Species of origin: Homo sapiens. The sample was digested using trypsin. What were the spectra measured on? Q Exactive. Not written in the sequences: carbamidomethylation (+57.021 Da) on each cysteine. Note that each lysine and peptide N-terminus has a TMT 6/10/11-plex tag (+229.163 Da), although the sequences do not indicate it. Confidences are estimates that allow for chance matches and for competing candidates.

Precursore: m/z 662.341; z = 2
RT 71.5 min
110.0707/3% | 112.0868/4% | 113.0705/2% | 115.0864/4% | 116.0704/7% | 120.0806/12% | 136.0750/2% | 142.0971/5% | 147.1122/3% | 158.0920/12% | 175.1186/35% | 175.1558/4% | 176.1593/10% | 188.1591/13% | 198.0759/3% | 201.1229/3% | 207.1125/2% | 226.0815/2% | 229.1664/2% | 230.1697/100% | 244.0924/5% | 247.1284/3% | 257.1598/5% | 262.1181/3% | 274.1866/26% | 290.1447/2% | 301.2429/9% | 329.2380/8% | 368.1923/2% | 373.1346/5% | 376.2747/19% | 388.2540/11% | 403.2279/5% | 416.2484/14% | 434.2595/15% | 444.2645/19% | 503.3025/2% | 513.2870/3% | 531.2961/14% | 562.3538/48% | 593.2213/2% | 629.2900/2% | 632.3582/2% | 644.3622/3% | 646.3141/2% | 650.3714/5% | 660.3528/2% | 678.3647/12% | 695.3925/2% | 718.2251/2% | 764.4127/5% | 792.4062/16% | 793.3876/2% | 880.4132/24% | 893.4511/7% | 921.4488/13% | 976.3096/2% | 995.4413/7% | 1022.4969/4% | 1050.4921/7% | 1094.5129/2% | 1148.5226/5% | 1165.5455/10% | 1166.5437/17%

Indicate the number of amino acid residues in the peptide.
Residues: 9.

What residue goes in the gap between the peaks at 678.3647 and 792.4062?
Gap: 114.0415 | Match: asparagine (N) | Residue mass: 114.0429

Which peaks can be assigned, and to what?
ion	m/z
Imm-R-NH3	112.09
Imm-F	120.08
y1-NH3	158.09
y1	175.12
whole tag	230.17
y2-NH3	257.16
y2	274.19
a1	301.24
b1	329.24
internal NEE	373.13
y3	403.23
b2	444.26
a3	503.30
b3-H2O	513.29
b3	531.30
y5-NH3	629.29
y5	646.31
a4	650.37
b4-H2O	660.35
b4	678.36
a5	764.41
b5	792.41
y6	793.39
y7	880.41
a6	893.45
b6	921.45
y8	995.44
a7	1022.50
b7	1050.49

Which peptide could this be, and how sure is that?
VDSFNEEVR (99%)

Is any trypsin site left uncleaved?
None were missed.